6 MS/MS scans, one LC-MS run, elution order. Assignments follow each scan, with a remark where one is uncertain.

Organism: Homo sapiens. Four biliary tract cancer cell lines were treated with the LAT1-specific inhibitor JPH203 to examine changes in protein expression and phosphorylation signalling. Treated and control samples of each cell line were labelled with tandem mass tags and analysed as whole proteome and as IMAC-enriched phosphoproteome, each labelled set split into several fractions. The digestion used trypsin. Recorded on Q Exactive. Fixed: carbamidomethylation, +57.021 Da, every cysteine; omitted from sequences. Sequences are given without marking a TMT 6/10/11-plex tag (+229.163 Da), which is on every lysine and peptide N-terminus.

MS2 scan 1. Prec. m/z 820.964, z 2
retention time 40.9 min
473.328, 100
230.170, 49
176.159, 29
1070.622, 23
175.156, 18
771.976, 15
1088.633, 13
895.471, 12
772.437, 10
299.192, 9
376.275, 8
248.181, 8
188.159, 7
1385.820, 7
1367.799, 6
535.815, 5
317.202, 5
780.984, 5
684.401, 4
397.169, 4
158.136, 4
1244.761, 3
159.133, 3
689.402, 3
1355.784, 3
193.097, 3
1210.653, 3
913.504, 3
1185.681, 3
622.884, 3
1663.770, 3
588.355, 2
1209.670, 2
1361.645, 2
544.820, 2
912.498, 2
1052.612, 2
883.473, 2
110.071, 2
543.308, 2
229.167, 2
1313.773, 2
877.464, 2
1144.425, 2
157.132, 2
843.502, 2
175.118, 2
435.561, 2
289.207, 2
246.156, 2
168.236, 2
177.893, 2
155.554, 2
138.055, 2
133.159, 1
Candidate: S[Phospho]PTKTDPK
Probability correct: 99%
Fragment assignments:
473.328, 100 (y2+)
230.170, 49 (tag ion)
176.159, 29 (?)
1070.622, 23 (b6-H3PO4+)
175.156, 18 (?)
771.976, 15 (prec-H3PO4++)
1088.633, 13 (?)
895.471, 12 (?)
772.437, 10 (internal PTKTD)
299.192, 9 (?)
376.275, 8 (y1+)
248.181, 8 (?)
188.159, 7 (?)
1385.820, 7 (?)
1367.799, 6 (?)
535.815, 5 (b6-H3PO4++)
317.202, 5 (?)
780.984, 5 (?)
684.401, 4 (?)
397.169, 4 (b1+)
158.136, 4 (?)
1244.761, 3 (y7+)
159.133, 3 (?)
689.402, 3 (y4+)
1355.784, 3 (?)
193.097, 3 (?)
1210.653, 3 (?)
913.504, 3 (?)
1185.681, 3 (?)
622.884, 3 (y7++)
1663.770, 3 (?)
588.355, 2 (y3+)
1209.670, 2 (?)
1361.645, 2 (?)
544.820, 2 (?)
912.498, 2 (?)
1052.612, 2 (?)
883.473, 2 (?)
110.071, 2 (?)
543.308, 2 (?)
229.167, 2 (?)
1313.773, 2 (?)
877.464, 2 (?)
1144.425, 2 (?)
157.132, 2 (?)
843.502, 2 (?)
175.118, 2 (?)
435.561, 2 (?)
289.207, 2 (?)
246.156, 2 (?)
168.236, 2 (?)
177.893, 2 (?)
155.554, 2 (?)
138.055, 2 (?)
133.159, 1 (?)

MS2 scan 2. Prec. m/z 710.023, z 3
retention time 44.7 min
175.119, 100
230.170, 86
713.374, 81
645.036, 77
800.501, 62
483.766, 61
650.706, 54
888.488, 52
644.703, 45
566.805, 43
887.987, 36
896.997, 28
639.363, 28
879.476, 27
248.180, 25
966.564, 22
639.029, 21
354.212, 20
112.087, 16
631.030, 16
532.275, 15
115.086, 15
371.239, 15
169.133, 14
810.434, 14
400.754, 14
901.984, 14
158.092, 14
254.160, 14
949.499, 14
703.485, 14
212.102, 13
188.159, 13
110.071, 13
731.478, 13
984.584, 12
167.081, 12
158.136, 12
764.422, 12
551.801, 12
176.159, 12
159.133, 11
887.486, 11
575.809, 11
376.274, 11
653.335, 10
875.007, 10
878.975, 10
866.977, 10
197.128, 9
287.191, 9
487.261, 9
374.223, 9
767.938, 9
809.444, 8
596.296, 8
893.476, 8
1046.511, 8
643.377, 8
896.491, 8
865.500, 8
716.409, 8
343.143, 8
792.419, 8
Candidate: GSKS[Phospho]PS[Phospho]PRPNMPVR
Probability correct: 99%
Fragment assignments:
175.119, 100 (y1+)
230.170, 86 (tag ion)
713.374, 81 (y6+)
645.036, 77 (?)
800.501, 62 (b4-H3PO4+)
483.766, 61 (y8++)
650.706, 54 (?)
888.488, 52 (?)
644.703, 45 (?)
566.805, 43 (y10-H3PO4++)
887.987, 36 (?)
896.997, 28 (?)
639.363, 28 (?)
879.476, 27 (?)
248.180, 25 (?)
966.564, 22 (?)
639.029, 21 (?)
354.212, 20 (y3-NH3+)
112.087, 16 (imm. R-NH3)
631.030, 16 (?)
532.275, 15 (?)
115.086, 15 (?)
371.239, 15 (y3+)
169.133, 14 (?)
810.434, 14 (?)
400.754, 14 (b4-H3PO4++)
901.984, 14 (?)
158.092, 14 (y1-NH3+)
254.160, 14 (?)
949.499, 14 (y8-NH3+)
703.485, 14 (a3+)
212.102, 13 (?)
188.159, 13 (?)
110.071, 13 (?)
731.478, 13 (b3+)
984.584, 12 (?)
167.081, 12 (?)
158.136, 12 (?)
764.422, 12 (?)
551.801, 12 (?)
176.159, 12 (?)
159.133, 11 (?)
887.486, 11 (?)
575.809, 11 (?)
376.274, 11 (?)
653.335, 10 (?)
875.007, 10 (?)
878.975, 10 (?)
866.977, 10 (?)
197.128, 9 (?)
287.191, 9 (b1+)
487.261, 9 (?)
374.223, 9 (b2+)
767.938, 9 (?)
809.444, 8 (?)
596.296, 8 (internal PRPNM)
893.476, 8 (?)
1046.511, 8 (?)
643.377, 8 (?)
896.491, 8 (?)
865.500, 8 (?)
716.409, 8 (?)
343.143, 8 (internal PNM)
792.419, 8 (?)

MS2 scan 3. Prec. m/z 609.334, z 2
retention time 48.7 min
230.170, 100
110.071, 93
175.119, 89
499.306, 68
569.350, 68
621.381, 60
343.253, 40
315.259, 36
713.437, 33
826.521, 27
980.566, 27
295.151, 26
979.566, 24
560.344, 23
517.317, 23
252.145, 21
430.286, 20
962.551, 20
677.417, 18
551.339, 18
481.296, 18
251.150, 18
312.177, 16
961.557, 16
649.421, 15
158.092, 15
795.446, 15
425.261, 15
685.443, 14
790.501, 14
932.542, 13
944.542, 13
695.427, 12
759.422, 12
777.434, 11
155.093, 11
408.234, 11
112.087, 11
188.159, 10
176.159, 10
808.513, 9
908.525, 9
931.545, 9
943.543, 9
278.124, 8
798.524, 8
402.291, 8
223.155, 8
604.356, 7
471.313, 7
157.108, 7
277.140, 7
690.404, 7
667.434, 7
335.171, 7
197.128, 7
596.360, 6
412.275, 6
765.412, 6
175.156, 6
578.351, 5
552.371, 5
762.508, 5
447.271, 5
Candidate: LSS[Phospho]PVLHR
Probability correct: 99%
Fragment assignments:
230.170, 100 (tag ion)
110.071, 93 (imm. H)
175.119, 89 (y1+)
499.306, 68 (b3-H3PO4+)
569.350, 68 (?)
621.381, 60 (y5+)
343.253, 40 (b1+)
315.259, 36 (a1+)
713.437, 33 (?)
826.521, 27 (?)
980.566, 27 (?)
295.151, 26 (y2-NH3+)
979.566, 24 (?)
560.344, 23 (prec-H3PO4++)
517.317, 23 (?)
252.145, 21 (?)
430.286, 20 (b2+)
962.551, 20 (?)
677.417, 18 (?)
551.339, 18 (?)
481.296, 18 (?)
251.150, 18 (internal LH)
312.177, 16 (y2+)
961.557, 16 (?)
649.421, 15 (?)
158.092, 15 (y1-NH3+)
795.446, 15 (?)
425.261, 15 (y3+)
685.443, 14 (?)
790.501, 14 (?)
932.542, 13 (?)
944.542, 13 (?)
695.427, 12 (b5-H3PO4+)
759.422, 12 (?)
777.434, 11 (y7-H3PO4+)
155.093, 11 (?)
408.234, 11 (y3-NH3+)
112.087, 11 (imm. R-NH3)
188.159, 10 (?)
176.159, 10 (?)
808.513, 9 (b6-H3PO4+)
908.525, 9 (?)
931.545, 9 (?)
943.543, 9 (?)
278.124, 8 (?)
798.524, 8 (?)
402.291, 8 (a2+)
223.155, 8 (internal LH-CO)
604.356, 7 (y5-NH3+)
471.313, 7 (?)
157.108, 7 (y1-H2O+)
277.140, 7 (?)
690.404, 7 (y6-H3PO4+)
667.434, 7 (?)
335.171, 7 (?)
197.128, 7 (internal PV)
596.360, 6 (b4-H3PO4+)
412.275, 6 (b2-H2O+)
765.412, 6 (?)
175.156, 6 (?)
578.351, 5 (?)
552.371, 5 (?)
762.508, 5 (?)
447.271, 5 (internal PVLH)

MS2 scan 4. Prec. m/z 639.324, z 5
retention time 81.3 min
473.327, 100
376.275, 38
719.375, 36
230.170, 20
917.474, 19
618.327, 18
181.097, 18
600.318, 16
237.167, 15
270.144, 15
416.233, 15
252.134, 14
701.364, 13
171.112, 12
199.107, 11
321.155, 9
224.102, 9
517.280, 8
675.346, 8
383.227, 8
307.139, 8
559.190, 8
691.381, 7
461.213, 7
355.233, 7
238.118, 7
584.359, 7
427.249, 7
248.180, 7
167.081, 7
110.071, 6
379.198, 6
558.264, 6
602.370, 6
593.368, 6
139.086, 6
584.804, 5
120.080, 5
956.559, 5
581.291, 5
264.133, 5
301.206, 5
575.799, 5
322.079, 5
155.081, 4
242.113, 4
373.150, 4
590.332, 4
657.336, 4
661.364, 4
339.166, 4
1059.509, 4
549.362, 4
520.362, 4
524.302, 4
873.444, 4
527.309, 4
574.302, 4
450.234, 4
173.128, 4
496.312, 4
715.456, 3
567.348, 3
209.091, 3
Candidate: ADTTTPTPT[Phospho]AILAPGS[Phospho]PASPPGSLEPK
Probability correct: 35%
Other candidates: ADTTTPTPT[Phospho]AILAPGSPAS[Phospho]PPGSLEPK (30%); ADTTTPT[Phospho]PTAILAPGS[Phospho]PASPPGSLEPK (5%); ADTTTPT[Phospho]PTAILAPGSPAS[Phospho]PPGSLEPK (5%)
The site of the modification is ambiguous.
Fragment assignments (first sequence):
473.327, 100 (y2+)
376.275, 38 (y1+)
719.375, 36 (b5+)
230.170, 20 (tag ion)
917.474, 19 (b7+)
618.327, 18 (b4+)
181.097, 18 (internal TP-H2O)
600.318, 16 (b4-H2O+)
237.167, 15 (y2++)
270.144, 15 (?)
416.233, 15 (b2+)
252.134, 14 (internal PPG)
701.364, 13 (b5-H2O+)
171.112, 12 (internal TP-CO)
199.107, 11 (internal TP)
321.155, 9 (?)
224.102, 9 (internal PGS-H2O)
517.280, 8 (b3+)
675.346, 8 (?)
383.227, 8 (?)
307.139, 8 (?)
559.190, 8 (?)
691.381, 7 (a5+)
461.213, 7 (?)
355.233, 7 (?)
238.118, 7 (?)
584.359, 7 (y3-H2O+)
427.249, 7 (?)
248.180, 7 (?)
167.081, 7 (?)
110.071, 6 (?)
379.198, 6 (?)
558.264, 6 (?)
602.370, 6 (y3+)
593.368, 6 (?)
139.086, 6 (?)
584.804, 5 (?)
120.080, 5 (?)
956.559, 5 (y7+)
581.291, 5 (internal PPGSLE)
264.133, 5 (?)
301.206, 5 (b1+)
575.799, 5 (?)
322.079, 5 (internal PGS[Phospho])
155.081, 4 (internal PG)
242.113, 4 (internal PGS)
373.150, 4 (?)
590.332, 4 (a4+)
657.336, 4 (?)
661.364, 4 (?)
339.166, 4 (internal SPPG)
1059.509, 4 (?)
549.362, 4 (?)
520.362, 4 (?)
524.302, 4 (?)
873.444, 4 (?)
527.309, 4 (y8++)
574.302, 4 (?)
450.234, 4 (internal PASPP)
173.128, 4 (?)
496.312, 4 (?)
715.456, 3 (y4+)
567.348, 3 (?)
209.091, 3 (?)

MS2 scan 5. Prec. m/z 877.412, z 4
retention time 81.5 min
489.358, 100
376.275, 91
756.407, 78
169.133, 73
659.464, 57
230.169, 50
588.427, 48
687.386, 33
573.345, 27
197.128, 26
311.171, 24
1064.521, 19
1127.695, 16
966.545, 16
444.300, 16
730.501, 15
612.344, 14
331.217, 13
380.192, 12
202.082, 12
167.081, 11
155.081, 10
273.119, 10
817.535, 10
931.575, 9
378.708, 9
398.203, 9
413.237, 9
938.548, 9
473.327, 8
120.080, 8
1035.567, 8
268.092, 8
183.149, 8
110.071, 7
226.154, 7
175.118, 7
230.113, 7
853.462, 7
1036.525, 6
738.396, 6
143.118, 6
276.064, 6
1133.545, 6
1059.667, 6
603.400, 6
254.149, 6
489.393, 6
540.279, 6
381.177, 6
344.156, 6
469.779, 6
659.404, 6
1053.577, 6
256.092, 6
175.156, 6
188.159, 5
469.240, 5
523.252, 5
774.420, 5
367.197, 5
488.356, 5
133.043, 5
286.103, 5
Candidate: TLENS[Phospho]PISSCDTS[Phospho]DTEGPVPVNSAAVLK
Probability correct: 25%
Other candidates: TLENS[Phospho]PISS[Phospho]CDTSDTEGPVPVNSAAVLK (25%); TLENS[Phospho]PISSCDT[Phospho]SDTEGPVPVNSAAVLK (20%); TLENS[Phospho]PISSCDTSDT[Phospho]EGPVPVNSAAVLK (20%)
The site of the modification is ambiguous.
Fragment assignments (first sequence):
489.358, 100 (y2+)
376.275, 91 (y1+)
756.407, 78 (b5-H3PO4+)
169.133, 73 (internal PV-CO)
659.464, 57 (y4+)
230.169, 50 (tag ion)
588.427, 48 (y3+)
687.386, 33 (b4+)
573.345, 27 (b3+)
197.128, 26 (internal PV)
311.171, 24 (internal PVN)
1064.521, 19 (b7+)
1127.695, 16 (y9+)
966.545, 16 (b7-H3PO4+)
444.300, 16 (b2+)
730.501, 15 (y5+)
612.344, 14 (?)
331.217, 13 (b1+)
380.192, 12 (?)
202.082, 12 (internal NS)
167.081, 11 (?)
155.081, 10 (internal GP)
273.119, 10 (internal NSA)
817.535, 10 (y6+)
931.575, 9 (y7+)
378.708, 9 (?)
398.203, 9 (internal PVNS)
413.237, 9 (?)
938.548, 9 (?)
473.327, 8 (?)
120.080, 8 (?)
1035.567, 8 (?)
268.092, 8 (?)
183.149, 8 (?)
110.071, 7 (?)
226.154, 7 (?)
175.118, 7 (?)
230.113, 7 (internal SAA)
853.462, 7 (b6-H3PO4+)
1036.525, 6 (a7+)
738.396, 6 (?)
143.118, 6 (?)
276.064, 6 (internal CD)
1133.545, 6 (b8-H2O+)
1059.667, 6 (?)
603.400, 6 (?)
254.149, 6 (internal GPV)
489.393, 6 (?)
540.279, 6 (internal PVNSAA)
381.177, 6 (?)
344.156, 6 (internal NSAA)
469.779, 6 (?)
659.404, 6 (?)
1053.577, 6 (b8-H3PO4+)
256.092, 6 (?)
175.156, 6 (?)
188.159, 5 (?)
469.240, 5 (internal PVNSA)
523.252, 5 (?)
774.420, 5 (?)
367.197, 5 (?)
488.356, 5 (?)
133.043, 5 (imm. C(cam))
286.103, 5 (?)

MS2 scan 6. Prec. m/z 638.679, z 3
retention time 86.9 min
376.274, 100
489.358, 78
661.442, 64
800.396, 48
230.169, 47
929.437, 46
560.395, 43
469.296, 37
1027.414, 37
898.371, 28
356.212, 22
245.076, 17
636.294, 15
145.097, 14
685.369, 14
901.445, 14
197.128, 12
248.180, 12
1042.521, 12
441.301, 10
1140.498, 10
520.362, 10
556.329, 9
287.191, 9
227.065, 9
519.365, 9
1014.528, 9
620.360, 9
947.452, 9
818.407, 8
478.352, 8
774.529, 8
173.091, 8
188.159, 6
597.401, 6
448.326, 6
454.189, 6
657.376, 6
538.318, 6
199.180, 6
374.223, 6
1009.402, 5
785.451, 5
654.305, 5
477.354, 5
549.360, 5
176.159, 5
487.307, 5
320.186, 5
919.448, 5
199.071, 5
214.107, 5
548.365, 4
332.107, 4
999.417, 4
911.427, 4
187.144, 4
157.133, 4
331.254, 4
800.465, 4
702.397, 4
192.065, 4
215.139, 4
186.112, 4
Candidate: GS[Phospho]ISEDELITAIK
Probability correct: 95%
Other candidates: GSIS[Phospho]EDELITAIK (5%)
The site of the modification is ambiguous.
Fragment assignments (first sequence):
376.274, 100 (y1+)
489.358, 78 (y2+)
661.442, 64 (y4+)
800.396, 48 (b6-H3PO4+)
230.169, 47 (tag ion)
929.437, 46 (b7-H3PO4+)
560.395, 43 (y3+)
469.296, 37 (b3-H3PO4+)
1027.414, 37 (b7+)
898.371, 28 (b6+)
356.212, 22 (b2-H3PO4+)
245.076, 17 (internal ED)
636.294, 15 (b4-H2O+)
145.097, 14 (internal TA-CO)
685.369, 14 (b5-H3PO4+)
901.445, 14 (?)
197.128, 12 (internal IT-H2O)
248.180, 12 (?)
1042.521, 12 (b8-H3PO4+)
441.301, 10 (?)
1140.498, 10 (b8+)
520.362, 10 (?)
556.329, 9 (b4-H3PO4+)
287.191, 9 (b1+)
227.065, 9 (internal ED-H2O)
519.365, 9 (?)
1014.528, 9 (?)
620.360, 9 (?)
947.452, 9 (?)
818.407, 8 (?)
478.352, 8 (?)
774.529, 8 (y5+)
173.091, 8 (internal TA)
188.159, 6 (?)
597.401, 6 (?)
448.326, 6 (?)
454.189, 6 (b2+)
657.376, 6 (?)
538.318, 6 (?)
199.180, 6 (?)
374.223, 6 (?)
1009.402, 5 (b7-H2O+)
785.451, 5 (?)
654.305, 5 (b4+)
477.354, 5 (?)
549.360, 5 (?)
176.159, 5 (?)
487.307, 5 (?)
320.186, 5 (?)
919.448, 5 (?)
199.071, 5 (?)
214.107, 5 (?)
548.365, 4 (?)
332.107, 4 (internal SED)
999.417, 4 (a7+)
911.427, 4 (?)
187.144, 4 (internal IT-CO)
157.133, 4 (?)
331.254, 4 (?)
800.465, 4 (?)
702.397, 4 (?)
192.065, 4 (?)
215.139, 4 (internal IT)
186.112, 4 (?)